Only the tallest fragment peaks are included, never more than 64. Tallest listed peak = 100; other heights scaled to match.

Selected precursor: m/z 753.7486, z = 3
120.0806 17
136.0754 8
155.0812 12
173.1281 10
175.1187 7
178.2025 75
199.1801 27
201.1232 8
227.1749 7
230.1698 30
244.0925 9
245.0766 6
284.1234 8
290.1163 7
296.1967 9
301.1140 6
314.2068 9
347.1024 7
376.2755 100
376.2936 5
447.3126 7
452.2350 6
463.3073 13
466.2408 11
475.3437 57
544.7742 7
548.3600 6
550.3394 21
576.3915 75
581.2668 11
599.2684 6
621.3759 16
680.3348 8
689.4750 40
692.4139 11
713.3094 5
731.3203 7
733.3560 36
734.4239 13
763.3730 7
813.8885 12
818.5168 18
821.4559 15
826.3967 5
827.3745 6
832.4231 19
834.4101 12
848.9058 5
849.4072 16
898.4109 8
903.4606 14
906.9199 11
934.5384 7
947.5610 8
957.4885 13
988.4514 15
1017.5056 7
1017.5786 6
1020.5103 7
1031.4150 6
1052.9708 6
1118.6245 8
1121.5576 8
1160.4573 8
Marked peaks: 376.2755 (y1), 475.3437 (y2), 576.3915 (y3), 689.4750 (y4), 818.5168 (y5), 947.5610 (y6), 1118.6245 (y8), 227.1749 (b2), 314.2068 (b3), 957.4885 (b9), 296.1967 (b3-H2O), 199.1801 (a2), 301.1140 (int. GNE), 230.1698 (whole tag)
Ranked matches: {"LISLTDENALAGNEELTVK[+229.1629]": "very high"}
Modified residues: a TMT 6/10/11-plex tag on K19
Elemental formula: C95[13C]4H168N23[15N]O35
Calculated mass: 2258.2208 Da
Precursor error: +1.4 ppm
Share of listed intensity explained: 42%
Source protein: Endoplasmin (Hsp90b1, P08113)
Species: Mus musculus
Observed mass: 2258.224 Da
Order not fixed by the main ion series: L4-A9, L10-A11, G12-N13

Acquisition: The biological source of the sample is Mus musculus. Experimental condition: run type: fraction series; material: liver; genotype: Hlcs floxed; time: 24 h fasted; tmt mix: eGFP-injected control and iCre-injected Hlcs liver knockout; fraction: 16. Proteins were proteolysed with trypsin. MS2 spectra: HCD, acquired on Orbitrap Fusion Lumos.